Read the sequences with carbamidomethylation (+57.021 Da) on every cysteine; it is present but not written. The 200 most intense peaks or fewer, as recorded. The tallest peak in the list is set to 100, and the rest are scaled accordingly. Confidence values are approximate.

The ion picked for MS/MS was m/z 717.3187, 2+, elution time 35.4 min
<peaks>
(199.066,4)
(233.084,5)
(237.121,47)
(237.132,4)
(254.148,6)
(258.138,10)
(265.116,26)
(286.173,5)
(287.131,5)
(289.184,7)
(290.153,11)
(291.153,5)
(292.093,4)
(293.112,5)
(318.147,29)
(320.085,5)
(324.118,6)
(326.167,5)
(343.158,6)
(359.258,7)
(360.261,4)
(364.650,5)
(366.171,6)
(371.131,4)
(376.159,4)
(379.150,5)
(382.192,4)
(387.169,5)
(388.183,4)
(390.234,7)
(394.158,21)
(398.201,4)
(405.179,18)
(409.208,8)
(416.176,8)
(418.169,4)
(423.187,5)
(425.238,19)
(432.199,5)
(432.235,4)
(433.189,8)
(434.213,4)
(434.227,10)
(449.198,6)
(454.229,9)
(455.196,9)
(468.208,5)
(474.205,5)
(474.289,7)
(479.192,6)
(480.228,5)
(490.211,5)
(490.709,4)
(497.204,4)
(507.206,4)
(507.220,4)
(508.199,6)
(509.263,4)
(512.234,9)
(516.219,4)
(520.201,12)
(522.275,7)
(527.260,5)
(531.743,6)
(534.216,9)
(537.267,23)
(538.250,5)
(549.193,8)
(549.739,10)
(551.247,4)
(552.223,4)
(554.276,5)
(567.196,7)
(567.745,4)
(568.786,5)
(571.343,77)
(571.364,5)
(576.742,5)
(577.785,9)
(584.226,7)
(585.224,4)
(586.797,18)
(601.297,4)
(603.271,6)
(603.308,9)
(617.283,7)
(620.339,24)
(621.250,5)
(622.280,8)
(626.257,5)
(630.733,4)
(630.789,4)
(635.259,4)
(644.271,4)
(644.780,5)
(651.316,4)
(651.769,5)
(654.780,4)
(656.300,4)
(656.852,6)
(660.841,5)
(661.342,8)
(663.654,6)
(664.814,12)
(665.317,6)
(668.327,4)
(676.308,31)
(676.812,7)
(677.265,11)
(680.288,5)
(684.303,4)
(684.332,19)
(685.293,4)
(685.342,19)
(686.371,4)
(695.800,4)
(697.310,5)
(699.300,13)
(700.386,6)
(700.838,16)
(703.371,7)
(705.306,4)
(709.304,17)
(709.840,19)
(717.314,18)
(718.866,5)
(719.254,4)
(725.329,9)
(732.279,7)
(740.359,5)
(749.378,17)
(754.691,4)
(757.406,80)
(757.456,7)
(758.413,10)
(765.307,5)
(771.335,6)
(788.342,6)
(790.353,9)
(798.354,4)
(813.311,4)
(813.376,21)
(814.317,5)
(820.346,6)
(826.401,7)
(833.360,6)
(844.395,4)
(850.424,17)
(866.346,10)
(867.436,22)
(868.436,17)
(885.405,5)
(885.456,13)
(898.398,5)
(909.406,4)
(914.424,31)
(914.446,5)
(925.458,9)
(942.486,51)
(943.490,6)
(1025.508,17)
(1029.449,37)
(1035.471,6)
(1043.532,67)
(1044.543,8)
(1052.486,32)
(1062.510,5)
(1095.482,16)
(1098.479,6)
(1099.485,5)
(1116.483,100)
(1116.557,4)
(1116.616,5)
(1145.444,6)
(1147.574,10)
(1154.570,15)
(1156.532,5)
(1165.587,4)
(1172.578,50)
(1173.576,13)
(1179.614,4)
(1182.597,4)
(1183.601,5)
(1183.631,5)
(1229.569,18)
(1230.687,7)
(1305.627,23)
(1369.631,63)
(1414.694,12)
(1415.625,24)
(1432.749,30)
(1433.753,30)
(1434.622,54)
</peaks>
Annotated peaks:
* 289.18 = y3
* 390.23 = y4
* 537.27 = y5
* 684.33 = y6
* 813.38 = y7
* 914.42 = y8
* 1029.45 = y9
* 1116.48 = y10
* 1229.57 = y11
* 318.15 = b3
* 405.18 = b4
* 520.20 = b5
* 621.25 = b6
* 1145.44 = b10
* 620.34 = y6-CH4SO
* 749.38 = y7-CH4SO
* 850.42 = y8-CH4SO
* 449.20 = y8-NH3 2+
* 1052.49 = y10-CH4SO
* 1098.48 = y10-H2O
* 549.74 = y10-H2O 2+
* 254.15 = b3-CH4SO
* 387.17 = b4-H2O
* 732.28 = b7-H2O
* 833.36 = b8-CH4SO
* 290.15 = a3
* 717.31 = p 2+
* 291.15 = a3 isotope
* 1099.49 = y10-H2O isotope
Top candidate: M(ox)GISDTEFM(ox)TAAK, 99%
Molecular formula: C59H96N14O23S2
Calculated mass: 1432.6214 Da
Mass error: +1.0 ppm
Explained intensity: 23%
Bonds covered: 9 of 12
Measured neutral mass: 1432.623 Da
Residues whose order the peaks leave open: M1-G2, A11-K13

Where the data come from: The protein sample was treated with trypsin for digestion. The spectra were recorded on timsTOF Pro.